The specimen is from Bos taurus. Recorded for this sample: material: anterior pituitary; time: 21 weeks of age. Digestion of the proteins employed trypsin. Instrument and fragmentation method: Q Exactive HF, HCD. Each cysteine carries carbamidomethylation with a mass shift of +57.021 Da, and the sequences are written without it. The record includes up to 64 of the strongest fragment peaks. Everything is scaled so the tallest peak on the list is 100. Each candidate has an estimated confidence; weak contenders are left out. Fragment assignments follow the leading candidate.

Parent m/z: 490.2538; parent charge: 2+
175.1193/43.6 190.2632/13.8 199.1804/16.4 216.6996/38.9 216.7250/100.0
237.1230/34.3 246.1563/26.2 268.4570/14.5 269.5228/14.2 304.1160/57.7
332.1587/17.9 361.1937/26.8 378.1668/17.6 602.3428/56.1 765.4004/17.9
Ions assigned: 175.1193 y1 | 378.1668 b3 | 602.3428 y4 | 765.4004 y5
Sequences that fit:
#1 (ac)-ATYLQWR (0.99)
Modifications: acetylation on the N-terminus; Mass error: +0.7 ppm; Explained intensity: 27%; Protein: Vacuolar protein sorting-associated protein 11 homolog (VPS11, Q24K07); Protein positions: 2-8; Organism: Bos taurus; Observed mass: 978.493 Da; Stretches of unproven order: A1-T2, L4-W6